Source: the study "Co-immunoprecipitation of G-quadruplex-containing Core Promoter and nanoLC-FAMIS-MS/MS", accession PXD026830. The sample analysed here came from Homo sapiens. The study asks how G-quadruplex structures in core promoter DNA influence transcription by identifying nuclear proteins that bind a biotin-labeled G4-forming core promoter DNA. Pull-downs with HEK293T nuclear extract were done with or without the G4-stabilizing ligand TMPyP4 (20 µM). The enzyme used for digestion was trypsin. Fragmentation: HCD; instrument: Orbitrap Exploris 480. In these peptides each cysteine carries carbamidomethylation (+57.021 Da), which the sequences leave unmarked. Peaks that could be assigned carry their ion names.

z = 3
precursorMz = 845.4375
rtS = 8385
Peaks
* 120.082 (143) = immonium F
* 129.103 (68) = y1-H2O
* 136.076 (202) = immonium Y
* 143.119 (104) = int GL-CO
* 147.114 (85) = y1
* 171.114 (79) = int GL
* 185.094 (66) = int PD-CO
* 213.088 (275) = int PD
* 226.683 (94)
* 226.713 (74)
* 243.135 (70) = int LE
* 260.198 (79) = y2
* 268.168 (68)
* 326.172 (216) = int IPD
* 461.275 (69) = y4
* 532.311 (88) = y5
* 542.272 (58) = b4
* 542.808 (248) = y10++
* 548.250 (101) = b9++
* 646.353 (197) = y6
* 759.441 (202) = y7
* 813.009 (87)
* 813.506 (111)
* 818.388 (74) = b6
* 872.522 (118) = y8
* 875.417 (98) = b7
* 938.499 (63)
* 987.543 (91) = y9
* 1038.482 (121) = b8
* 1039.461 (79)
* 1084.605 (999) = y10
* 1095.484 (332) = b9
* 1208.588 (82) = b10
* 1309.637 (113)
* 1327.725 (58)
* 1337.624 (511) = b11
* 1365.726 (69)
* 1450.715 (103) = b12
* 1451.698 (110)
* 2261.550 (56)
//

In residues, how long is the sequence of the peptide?
22 residues in total.

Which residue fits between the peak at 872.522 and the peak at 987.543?
For a gap of 115.021, the match is aspartate (D), with residue mass 115.027.

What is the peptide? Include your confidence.
ERQQFEGYGLEIPDILNASNLK - near certain

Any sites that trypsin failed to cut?
Yes, 1; the enzyme did not cut after R2.

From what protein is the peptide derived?
Translation machinery-associated protein 16 (TMA16, Q96EY4), residues 120 to 141.

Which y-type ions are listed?
y1, y2, y4, y5, y6, y7, y8, y9 and y10.

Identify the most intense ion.
What appears at m/z 1084.605 is y10, namely the last 10 residues (PDILNASNLK), charge 1+.